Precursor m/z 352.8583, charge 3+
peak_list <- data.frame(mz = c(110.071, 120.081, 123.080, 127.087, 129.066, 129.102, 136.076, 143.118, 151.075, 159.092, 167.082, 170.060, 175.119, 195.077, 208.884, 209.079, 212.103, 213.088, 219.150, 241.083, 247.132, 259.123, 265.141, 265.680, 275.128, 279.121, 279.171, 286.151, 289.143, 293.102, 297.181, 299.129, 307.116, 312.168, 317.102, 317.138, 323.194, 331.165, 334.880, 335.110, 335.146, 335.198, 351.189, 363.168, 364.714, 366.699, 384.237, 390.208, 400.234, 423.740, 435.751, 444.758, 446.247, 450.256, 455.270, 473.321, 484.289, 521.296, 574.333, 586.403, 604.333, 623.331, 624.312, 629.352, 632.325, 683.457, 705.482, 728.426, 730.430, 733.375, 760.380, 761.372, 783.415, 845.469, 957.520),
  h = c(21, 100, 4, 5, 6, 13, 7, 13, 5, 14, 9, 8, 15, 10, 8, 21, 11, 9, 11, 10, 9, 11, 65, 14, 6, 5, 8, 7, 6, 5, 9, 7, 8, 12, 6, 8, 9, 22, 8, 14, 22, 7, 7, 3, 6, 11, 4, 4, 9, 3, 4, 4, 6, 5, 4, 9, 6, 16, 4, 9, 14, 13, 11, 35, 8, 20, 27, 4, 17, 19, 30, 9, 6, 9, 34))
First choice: QEAVGRHIF
Match confidence: confident, 99%
Chemical formula: C47H73N15O13
Precursor error: +1.7 ppm
Backbone bonds with an ion: 5 of 8
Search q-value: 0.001
Source protein: SWI/SNF-related matrix-associated actin-dependent regulator of chromatin subfamily D member 2 (SMARCD2, Q92925)
Location: 504-512
Taxon: Homo sapiens
Neutral mass: 1055.553 Da
Order taken from the database: Q1-E2, G5-H7
Peak assignments: 279.171 = y(2) +IF | 629.352 = y(5) +GRH | 728.426 = y(6) +V | 364.714 = y(6)++ | 400.234 = y(7)++ +A | 446.247 = b(8)++ | 241.083 = b(2)-NH3 | 623.331 = b(6)-H2O | 624.312 = b(6)-NH3 | 312.168 = b(6)-H2O++ | 760.380 = b(7)-H2O | 761.372 = b(7)-NH3 | 351.189 = internal-GRH | 384.237 = internal-AVGR | 450.256 = internal-VGRH | 110.071 = imm H | 120.081 = imm F

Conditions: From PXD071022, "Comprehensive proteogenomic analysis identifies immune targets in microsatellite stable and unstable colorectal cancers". Organism of origin: Homo sapiens. Sample details: material: primary tumor tissue (colon); clinical group: colorectal adenocarcinoma; extract: HLA class I peptides (W6/32 immunoprecipitation). Protease treatment was omitted before the peptides were measured. Which instrument? Orbitrap Ascend.